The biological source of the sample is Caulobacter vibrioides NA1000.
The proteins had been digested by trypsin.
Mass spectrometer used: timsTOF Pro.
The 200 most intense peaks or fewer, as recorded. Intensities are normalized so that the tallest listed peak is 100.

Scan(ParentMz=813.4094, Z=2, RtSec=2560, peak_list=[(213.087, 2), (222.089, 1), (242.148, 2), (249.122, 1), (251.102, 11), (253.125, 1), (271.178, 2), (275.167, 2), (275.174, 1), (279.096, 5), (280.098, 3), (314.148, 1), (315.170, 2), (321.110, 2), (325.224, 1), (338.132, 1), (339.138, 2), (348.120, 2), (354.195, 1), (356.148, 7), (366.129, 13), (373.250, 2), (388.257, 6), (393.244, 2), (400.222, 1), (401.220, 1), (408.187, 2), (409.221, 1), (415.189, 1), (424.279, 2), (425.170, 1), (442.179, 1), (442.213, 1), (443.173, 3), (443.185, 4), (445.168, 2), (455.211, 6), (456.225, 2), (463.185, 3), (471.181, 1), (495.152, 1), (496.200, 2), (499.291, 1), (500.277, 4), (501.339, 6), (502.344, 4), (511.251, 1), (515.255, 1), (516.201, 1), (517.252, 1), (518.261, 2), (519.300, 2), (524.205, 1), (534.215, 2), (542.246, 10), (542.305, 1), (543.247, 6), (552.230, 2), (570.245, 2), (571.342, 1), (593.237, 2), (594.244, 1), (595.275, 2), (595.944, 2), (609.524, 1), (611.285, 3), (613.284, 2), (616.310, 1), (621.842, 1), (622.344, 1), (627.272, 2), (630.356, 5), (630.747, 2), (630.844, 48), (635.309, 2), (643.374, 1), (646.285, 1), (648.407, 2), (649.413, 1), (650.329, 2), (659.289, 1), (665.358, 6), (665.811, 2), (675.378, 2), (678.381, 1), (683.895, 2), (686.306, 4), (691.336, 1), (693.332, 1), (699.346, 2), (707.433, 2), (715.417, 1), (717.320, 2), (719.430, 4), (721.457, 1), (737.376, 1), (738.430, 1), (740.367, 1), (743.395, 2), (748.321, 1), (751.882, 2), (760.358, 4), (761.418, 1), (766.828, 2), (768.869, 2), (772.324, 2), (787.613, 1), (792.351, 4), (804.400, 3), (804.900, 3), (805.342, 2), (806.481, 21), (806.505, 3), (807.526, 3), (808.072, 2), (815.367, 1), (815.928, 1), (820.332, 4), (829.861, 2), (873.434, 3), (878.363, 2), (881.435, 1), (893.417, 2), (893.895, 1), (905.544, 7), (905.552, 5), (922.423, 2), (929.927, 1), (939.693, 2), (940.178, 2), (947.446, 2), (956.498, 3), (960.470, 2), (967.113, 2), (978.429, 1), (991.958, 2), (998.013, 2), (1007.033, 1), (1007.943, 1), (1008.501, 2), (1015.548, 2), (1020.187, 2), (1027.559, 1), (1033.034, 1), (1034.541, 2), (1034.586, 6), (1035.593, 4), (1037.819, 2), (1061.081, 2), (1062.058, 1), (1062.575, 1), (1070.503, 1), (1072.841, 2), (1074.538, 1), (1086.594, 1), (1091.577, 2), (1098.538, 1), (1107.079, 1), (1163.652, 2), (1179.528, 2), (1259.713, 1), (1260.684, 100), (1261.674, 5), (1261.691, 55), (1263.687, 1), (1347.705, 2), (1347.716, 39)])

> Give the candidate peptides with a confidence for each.
- DYSPQ(deam)EVSAFILQK	0.99

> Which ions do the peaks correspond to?
275.167 y_2
388.257 y_3
501.339 y_4
648.407 y_5
806.481 y_7
905.544 y_8
1034.586 y_9
1260.684 y_11
630.844 y_11(2+)
1347.716 y_12
279.096 b_2
366.129 b_3
463.185 b_4
820.332 b_7
621.842 y_11-H2O(2+)
665.358 y_12-H2O(2+)
348.120 b_3-H2O
445.168 b_4-H2O
251.102 a_2
338.132 a_3
804.400 precursor-H2O(2+)
242.148 int(LQ)
455.211 int(PQ(deam)EV)
542.246 int(PQ(deam)EVS)
613.284 int(PQ(deam)EVSA)
543.247 int(PQ(deam)EVS) M+1
622.344 y_11-H2O(2+) M+1
649.413 y_5 M+1
804.900 precursor-H2O(2+) M+1
1035.593 y_9 M+1
1261.691 y_11 M+1

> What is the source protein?
Chaperone protein DnaK (dnaK, P20442), residues 109 to 122.

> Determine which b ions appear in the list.
b2, b3, b4 and b7.

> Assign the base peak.
m/z 1260.684: y_11, the last 11 residues (PQEVSAFILQK), charge 1+.

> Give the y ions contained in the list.
y2, y3, y4, y5, y7, y8, y9, y11 and y12.